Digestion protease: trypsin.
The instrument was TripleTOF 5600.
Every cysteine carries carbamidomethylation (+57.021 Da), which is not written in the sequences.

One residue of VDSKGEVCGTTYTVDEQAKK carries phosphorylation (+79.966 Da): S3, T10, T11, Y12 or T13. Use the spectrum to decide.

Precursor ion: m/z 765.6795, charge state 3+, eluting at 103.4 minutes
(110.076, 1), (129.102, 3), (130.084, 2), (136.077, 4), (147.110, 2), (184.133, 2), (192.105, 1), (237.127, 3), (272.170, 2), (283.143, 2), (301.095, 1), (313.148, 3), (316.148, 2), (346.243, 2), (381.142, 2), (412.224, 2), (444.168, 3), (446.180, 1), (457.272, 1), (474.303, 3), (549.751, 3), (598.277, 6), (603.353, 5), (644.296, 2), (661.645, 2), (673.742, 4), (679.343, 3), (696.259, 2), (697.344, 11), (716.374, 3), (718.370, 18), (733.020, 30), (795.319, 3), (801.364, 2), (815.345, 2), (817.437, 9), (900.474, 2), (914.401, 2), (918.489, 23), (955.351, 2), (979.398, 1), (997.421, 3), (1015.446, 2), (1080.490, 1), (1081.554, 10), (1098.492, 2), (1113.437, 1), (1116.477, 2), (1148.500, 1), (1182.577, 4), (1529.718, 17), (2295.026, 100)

S3 is the site: VDS[+79.9663]KGEVCGTTYTVDEQAKK. With the modification on S3 there is a fit to b6 at 696.259, b7 at 795.319 and b8 at 955.351; with it on T10 there is not. It is S3, and not T11, that fits b6 at 696.259, b7 at 795.319 and y10 at 1182.577. On the basis of b7 at 795.319, y9 at 1081.554 and y10 at 1182.577, the site that fits is S3, not Y12.

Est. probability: 99%
Fragment annotation:
y1-H2O: 129.102
y1-NH3: 130.084
imm(Y): 136.077
y1: 147.110
internal-TVD: 316.148
y3: 346.243
b4-H3PO4: 412.224
internal-DEQA: 444.168
y4-NH3: 457.272
y4: 474.303
b6-H3PO4: 598.277
y5: 603.353
b6: 696.259
b7-H3PO4: 697.344
y6: 718.370
prec-H3PO4^3+: 733.020
b7: 795.319
y7: 817.437
y8-H2O: 900.474
b9-H3PO4: 914.401
y8: 918.489
b8: 955.351
b10-H3PO4: 1015.446
y9: 1081.554
y19^2+: 1098.492
b10: 1113.437
y10: 1182.577
prec: 2295.026